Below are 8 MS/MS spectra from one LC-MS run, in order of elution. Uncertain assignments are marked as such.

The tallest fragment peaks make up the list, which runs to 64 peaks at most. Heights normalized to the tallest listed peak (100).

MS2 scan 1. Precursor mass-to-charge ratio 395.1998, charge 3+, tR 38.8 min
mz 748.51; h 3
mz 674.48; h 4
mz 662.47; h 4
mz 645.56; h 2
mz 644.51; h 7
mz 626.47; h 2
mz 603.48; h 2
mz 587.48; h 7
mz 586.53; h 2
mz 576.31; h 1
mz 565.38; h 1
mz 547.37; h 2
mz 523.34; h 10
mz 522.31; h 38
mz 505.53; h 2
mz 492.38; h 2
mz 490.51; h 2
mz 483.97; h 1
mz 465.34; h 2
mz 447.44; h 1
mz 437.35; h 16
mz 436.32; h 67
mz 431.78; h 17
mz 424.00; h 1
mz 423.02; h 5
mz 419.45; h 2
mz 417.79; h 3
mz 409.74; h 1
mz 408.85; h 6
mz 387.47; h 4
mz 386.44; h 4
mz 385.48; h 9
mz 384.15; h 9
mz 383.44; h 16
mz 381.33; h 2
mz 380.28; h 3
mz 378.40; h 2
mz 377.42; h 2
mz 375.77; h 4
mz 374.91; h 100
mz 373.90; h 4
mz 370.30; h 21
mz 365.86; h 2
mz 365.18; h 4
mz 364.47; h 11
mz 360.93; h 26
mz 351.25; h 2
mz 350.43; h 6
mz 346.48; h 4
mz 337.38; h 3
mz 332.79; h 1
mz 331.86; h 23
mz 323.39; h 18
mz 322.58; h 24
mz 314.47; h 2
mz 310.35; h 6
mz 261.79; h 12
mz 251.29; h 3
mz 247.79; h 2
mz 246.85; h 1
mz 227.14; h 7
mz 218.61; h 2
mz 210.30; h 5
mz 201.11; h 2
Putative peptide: LHVD[+57.0215]PENFR
Match confidence: 85%
Formula: C52H78N16O16 | Mass error: -0.5 ppm | Bonds covered: 6 of 8
Peak assignments:
251.29,b2
261.79,b4(2+)
310.35,b5(2+)
331.86,y5(2+)
350.43,b3
374.91,b6(2+)
417.79,y6(2+)
431.78,b7(2+)
436.32,y3
437.35,y3 iso1
522.31,b4
523.34,b4 iso1
662.47,y5
748.51,b6

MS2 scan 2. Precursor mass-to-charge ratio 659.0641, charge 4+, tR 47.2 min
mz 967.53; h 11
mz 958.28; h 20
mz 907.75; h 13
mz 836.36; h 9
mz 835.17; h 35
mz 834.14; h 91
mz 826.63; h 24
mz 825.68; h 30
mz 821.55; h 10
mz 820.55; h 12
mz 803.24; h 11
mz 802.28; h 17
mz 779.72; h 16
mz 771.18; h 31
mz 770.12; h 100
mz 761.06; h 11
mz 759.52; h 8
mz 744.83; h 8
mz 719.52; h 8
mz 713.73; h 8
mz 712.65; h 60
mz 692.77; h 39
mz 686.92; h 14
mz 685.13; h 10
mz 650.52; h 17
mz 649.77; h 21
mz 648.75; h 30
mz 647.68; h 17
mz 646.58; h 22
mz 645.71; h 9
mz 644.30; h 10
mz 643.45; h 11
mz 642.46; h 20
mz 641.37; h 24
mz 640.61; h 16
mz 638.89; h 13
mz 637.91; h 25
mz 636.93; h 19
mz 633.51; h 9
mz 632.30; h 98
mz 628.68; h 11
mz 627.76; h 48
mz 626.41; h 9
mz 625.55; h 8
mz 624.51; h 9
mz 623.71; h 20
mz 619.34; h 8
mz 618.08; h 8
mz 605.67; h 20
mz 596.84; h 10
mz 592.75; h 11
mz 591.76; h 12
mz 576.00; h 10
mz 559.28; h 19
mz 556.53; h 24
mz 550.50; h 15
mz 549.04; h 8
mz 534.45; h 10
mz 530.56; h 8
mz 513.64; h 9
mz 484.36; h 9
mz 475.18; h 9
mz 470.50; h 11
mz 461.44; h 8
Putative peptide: KTETVC[+57.0215]TFQDGALVQH[+57.0215]QQWDGK
Match confidence: 55%
Competing matches: KTETVC[+57.0215]TFQDGALVQHQQWD[+57.0215]GK - 10%
Peak assignments (best match):
484.36,b8(2+)
559.28,b5
712.65,y12(2+)
770.12,y13(2+)
834.14,y14(2+)
907.75,y15(2+)
958.28,y16(2+)
967.53,b8

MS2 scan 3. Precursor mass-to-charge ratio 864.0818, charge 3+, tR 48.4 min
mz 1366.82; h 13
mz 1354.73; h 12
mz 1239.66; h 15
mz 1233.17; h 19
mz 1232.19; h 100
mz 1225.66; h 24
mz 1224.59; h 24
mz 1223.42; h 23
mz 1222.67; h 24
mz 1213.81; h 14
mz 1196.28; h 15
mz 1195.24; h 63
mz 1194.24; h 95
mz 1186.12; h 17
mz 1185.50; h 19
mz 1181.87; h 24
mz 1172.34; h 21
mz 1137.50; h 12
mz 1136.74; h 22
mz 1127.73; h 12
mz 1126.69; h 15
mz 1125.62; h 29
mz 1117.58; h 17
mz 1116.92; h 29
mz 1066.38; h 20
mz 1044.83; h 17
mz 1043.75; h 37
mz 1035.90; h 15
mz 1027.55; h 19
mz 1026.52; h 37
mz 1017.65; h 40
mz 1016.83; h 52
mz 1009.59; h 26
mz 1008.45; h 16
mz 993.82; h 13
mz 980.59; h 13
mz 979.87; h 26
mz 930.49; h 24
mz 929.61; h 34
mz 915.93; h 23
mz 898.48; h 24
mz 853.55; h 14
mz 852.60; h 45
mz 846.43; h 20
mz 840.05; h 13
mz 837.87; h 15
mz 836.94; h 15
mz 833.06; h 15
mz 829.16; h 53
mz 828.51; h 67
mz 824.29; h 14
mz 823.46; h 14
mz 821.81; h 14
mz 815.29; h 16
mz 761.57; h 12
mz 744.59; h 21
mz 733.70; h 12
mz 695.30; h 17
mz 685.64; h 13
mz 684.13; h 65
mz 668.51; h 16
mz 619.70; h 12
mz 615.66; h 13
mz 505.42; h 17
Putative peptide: KTETVC[+71.0371]TFQDGALVQHQQWDGK
Match confidence: 70%
Peak assignments:
505.42,y4
684.13,y12(2+)
733.70,b13(2+)
761.57,y6
898.48,y7
929.61,y16(2+)
979.87,b17(2+)
1016.83,y17(2+)
1026.52,y8
1027.55,y8 iso1
1043.75,b18(2+)
1066.38,y18(2+)
1116.92,y19(2+)
1125.62,y9
1126.69,y9 iso1
1136.74,b19(2+)
1194.24,b20(2+)
1222.67,b21(2+) or y21-H2O(2+)
1224.59,b10
1366.82,y12

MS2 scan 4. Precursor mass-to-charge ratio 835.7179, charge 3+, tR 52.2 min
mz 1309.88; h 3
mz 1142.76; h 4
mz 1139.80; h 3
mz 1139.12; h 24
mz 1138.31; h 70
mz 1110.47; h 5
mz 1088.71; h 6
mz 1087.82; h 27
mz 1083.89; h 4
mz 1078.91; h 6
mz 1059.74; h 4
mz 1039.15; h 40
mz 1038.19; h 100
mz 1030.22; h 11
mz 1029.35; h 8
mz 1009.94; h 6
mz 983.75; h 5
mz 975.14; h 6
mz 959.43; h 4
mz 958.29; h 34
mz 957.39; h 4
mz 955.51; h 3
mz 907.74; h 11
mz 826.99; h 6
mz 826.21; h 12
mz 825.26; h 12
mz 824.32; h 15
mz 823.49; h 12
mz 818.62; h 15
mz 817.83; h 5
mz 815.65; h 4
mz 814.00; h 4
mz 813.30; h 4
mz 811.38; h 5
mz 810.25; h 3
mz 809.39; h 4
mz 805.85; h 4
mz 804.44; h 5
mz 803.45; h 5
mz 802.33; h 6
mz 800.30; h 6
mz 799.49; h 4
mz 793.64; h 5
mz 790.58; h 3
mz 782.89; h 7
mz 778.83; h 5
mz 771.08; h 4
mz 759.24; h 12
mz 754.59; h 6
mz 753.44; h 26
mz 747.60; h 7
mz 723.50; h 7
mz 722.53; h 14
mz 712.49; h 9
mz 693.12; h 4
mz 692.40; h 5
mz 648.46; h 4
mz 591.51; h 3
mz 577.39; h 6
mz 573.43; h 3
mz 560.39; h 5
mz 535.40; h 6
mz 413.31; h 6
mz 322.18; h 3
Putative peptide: TETVC[+57.0215]TFQDGALVQHQQWD[+57.0215]GK
Match confidence: 55%
Competing matches: TETVC[+57.0215]TFQDGALVQH[+57.0215]QQWDGK - 10%
Peak assignments (best match):
648.46,y10(2+)
712.49,y12(2+)
759.24,y19(3+)
818.62,y6
907.74,y15(2+)
955.51,y7
958.29,y16(2+)
1038.19,y17(2+)
1087.82,y18(2+)
1138.31,y19(2+)

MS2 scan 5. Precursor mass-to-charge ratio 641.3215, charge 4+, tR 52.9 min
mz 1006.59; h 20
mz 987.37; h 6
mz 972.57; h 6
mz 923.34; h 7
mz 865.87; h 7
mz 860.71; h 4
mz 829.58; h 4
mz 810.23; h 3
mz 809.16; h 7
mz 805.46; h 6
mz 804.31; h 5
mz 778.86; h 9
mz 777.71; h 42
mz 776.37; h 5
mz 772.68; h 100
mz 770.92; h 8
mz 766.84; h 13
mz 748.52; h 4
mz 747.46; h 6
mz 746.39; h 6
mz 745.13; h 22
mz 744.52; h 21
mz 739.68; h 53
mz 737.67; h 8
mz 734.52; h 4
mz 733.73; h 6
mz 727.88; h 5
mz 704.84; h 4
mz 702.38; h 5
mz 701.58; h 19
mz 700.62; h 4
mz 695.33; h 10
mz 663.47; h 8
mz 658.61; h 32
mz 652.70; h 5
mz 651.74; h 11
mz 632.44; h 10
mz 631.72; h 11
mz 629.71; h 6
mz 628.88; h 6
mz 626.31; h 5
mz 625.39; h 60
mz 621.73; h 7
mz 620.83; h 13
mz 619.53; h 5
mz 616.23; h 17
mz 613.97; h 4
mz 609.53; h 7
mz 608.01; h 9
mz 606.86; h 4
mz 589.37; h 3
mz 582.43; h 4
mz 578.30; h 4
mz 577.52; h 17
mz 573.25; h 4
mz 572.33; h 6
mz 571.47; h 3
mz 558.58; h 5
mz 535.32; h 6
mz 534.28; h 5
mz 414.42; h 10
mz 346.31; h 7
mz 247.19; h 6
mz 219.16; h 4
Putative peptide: M[+15.9949]VVNEGADGGQSVYHIHLHVLGGR via the M+1 peak
Match confidence: 45%
Competing matches: M[+15.9949]VVNEGADGGQ[+0.9840]SVYHIHLHVLGGR - 30%
Peak assignments (best match):
219.16,a2
247.19,b2
346.31,b3
577.52,y16(3+)
589.37,b5
651.74,y11(2+)
658.61,y19(3+)
739.68,y21(3+)
744.52,y13(2+)
772.68,y22(3+)
777.71,b22(3+)

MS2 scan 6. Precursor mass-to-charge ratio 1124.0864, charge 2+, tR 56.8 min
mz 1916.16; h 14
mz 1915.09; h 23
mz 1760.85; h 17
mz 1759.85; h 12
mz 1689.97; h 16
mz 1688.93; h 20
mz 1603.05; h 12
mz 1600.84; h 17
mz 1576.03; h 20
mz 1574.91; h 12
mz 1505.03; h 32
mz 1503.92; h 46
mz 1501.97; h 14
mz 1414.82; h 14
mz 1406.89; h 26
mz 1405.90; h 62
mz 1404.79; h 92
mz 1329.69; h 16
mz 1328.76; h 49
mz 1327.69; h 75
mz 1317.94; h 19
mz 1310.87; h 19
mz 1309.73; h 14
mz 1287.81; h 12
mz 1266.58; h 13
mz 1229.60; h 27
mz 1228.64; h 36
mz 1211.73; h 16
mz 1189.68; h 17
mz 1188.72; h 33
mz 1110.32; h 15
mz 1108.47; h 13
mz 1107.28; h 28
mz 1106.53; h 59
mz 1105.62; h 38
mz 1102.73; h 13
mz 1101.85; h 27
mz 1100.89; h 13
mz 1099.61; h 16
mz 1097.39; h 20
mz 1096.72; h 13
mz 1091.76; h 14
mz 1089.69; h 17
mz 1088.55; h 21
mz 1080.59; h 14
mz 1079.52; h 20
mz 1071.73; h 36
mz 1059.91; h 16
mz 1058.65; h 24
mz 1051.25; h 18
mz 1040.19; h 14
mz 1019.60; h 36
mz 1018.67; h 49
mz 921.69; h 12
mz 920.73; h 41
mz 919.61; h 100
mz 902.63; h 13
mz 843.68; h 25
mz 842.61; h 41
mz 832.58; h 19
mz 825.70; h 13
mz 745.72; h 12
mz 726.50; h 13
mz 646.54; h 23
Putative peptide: TKEQANAVSEAVVSSVNTVANK via the M+1 peak
Match confidence: 99%
Formula: C93H160N28O36 | Bonds covered: 12 of 21
Peak assignments:
646.54,y6
726.50,b7-NH3
832.58,y8
842.61,b8
843.68,b8 iso1
902.63,y9-NH3
919.61,y9
920.73,y9 iso1
1018.67,y10
1019.60,y10 iso1
1058.65,b10
1188.72,y12
1189.68,y12 iso1
1211.73,b12-NH3
1228.64,b12
1229.60,b12 iso1
1309.73,b13-H2O
1317.94,y13
1327.69,b13
1328.76,b13 iso1
1404.79,y14
1405.90,y14 iso1
1414.82,b14
1501.97,b15
1503.92,y15
1505.03,y15 iso1
1574.91,y16
1600.84,b16
1688.93,y17
1689.97,y17 iso1
1915.09,b19
1916.16,b19 iso1

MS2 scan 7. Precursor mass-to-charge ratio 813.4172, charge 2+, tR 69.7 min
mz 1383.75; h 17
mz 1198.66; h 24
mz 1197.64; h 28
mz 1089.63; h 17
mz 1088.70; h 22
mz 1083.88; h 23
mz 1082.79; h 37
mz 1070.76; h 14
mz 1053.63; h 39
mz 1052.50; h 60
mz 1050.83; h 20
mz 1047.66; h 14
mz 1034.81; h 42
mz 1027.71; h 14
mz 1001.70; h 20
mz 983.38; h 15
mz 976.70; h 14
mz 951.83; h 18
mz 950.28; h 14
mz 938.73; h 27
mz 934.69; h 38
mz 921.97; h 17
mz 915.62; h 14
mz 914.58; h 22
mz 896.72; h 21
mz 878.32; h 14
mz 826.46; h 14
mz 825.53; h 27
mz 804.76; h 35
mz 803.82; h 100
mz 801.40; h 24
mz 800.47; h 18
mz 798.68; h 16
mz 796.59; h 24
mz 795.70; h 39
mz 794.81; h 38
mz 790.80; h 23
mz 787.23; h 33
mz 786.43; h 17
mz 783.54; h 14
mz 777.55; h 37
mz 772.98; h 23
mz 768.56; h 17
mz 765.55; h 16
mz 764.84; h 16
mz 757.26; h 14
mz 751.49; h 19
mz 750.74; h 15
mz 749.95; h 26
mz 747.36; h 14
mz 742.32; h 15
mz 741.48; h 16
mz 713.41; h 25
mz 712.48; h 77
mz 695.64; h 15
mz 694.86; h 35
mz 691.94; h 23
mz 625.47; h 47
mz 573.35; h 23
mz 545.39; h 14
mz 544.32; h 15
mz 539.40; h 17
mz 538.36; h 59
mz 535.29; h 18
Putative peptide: SGVGQDGSLLSSPFFK
Match confidence: 99%
Formula: C73H112N18O24 | Mass error: +6.2 ppm | Bonds covered: 9 of 15 | Specificity: one end was not made by the enzyme
Peak assignments:
538.36,y4
539.40,y4 iso1
544.32,b6
573.35,a7
625.47,y5
691.94,y13(2+)
712.48,y6
713.41,y6 iso1
741.48,y14(2+)
783.54,b9-H2O
801.40,b9
825.53,y7
826.46,y7 iso1
914.58,b10
915.62,b10 iso1
938.73,y8
1001.70,b11
1082.79,y10
1083.88,y10 iso1
1088.70,b12
1089.63,b12 iso1
1197.64,y11
1198.66,y11 iso1

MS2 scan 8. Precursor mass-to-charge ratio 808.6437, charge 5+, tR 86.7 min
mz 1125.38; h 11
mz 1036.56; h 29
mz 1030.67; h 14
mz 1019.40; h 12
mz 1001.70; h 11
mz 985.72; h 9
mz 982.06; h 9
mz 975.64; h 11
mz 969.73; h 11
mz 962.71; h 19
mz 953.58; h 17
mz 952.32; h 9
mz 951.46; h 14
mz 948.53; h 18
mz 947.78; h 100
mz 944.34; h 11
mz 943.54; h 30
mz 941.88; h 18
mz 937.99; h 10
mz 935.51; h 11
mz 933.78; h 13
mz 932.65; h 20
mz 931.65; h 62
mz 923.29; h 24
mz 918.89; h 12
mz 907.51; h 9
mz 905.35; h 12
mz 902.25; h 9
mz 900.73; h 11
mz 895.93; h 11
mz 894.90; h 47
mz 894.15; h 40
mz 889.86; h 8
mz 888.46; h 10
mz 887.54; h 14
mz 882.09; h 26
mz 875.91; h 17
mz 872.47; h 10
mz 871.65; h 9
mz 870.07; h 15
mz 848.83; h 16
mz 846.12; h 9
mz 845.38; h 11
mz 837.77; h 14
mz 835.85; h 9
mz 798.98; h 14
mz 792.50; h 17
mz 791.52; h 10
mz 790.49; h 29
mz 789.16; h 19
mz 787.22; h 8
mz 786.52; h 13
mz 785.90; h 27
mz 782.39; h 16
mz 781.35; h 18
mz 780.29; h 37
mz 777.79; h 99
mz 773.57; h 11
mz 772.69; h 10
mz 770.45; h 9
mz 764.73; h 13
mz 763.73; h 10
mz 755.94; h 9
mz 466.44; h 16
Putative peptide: LHVDPENFRLLGNAIVIVLGHHLGKDFTPAAQAAFQK via the M+2 peak
Match confidence: 85%
Formula: C186H290N52O49 | Bonds covered: 4 of 36
Peak assignments:
789.16,b14(2+)
894.90,b16(2+)
931.65,y9
932.65,y9 iso1
962.71,y18(2+)
1125.38,y21(2+)

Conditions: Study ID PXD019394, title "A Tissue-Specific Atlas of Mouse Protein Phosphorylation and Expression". Biological source: Mus musculus. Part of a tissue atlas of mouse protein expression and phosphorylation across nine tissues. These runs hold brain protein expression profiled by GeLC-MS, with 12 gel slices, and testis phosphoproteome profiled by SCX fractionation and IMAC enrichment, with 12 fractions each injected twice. Recorded for this sample: run type: fraction series; material: brain; extract: whole proteome, in-gel tryptic digest; fraction: 12. Peptides were generated by digestion with trypsin. How were the spectra acquired? On LTQ Orbitrap, using CID. The fragment scans are low resolution (about ±0.5 m/z).